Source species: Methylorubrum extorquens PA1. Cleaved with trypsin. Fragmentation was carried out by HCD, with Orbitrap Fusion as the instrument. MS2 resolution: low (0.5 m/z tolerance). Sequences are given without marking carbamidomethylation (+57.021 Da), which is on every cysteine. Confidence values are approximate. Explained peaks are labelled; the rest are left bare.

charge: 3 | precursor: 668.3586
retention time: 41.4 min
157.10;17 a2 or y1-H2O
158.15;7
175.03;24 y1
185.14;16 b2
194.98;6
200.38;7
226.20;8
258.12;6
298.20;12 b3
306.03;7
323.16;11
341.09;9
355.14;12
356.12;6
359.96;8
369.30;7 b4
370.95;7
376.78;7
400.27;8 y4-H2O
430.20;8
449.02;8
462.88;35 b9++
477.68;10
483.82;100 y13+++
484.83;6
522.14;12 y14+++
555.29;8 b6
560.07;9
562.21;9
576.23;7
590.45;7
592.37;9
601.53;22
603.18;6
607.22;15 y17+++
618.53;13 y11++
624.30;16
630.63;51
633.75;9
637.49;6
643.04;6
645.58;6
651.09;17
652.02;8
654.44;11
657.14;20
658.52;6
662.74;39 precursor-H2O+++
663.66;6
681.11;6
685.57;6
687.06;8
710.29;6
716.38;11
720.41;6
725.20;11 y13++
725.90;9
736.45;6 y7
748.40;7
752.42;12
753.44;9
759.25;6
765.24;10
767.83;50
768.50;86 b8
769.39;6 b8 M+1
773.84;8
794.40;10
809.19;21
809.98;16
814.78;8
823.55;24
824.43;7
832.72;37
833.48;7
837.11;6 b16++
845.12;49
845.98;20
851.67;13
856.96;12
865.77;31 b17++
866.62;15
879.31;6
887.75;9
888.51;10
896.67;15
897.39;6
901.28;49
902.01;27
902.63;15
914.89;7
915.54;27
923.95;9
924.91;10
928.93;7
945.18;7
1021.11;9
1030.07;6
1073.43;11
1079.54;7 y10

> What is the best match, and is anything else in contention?
ALIAADGRRPVFSCASGVR (confidence 0.99)

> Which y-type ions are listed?
y1, y7, y10, y11, y13, y14 and y17.

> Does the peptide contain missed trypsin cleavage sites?
Missed cleavages: 1; C-terminal to R8.

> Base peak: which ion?
The peak at m/z 483.82 comes from y13+++, that is, the last 13 residues (GRRPVFSCASGVR), charge 3+.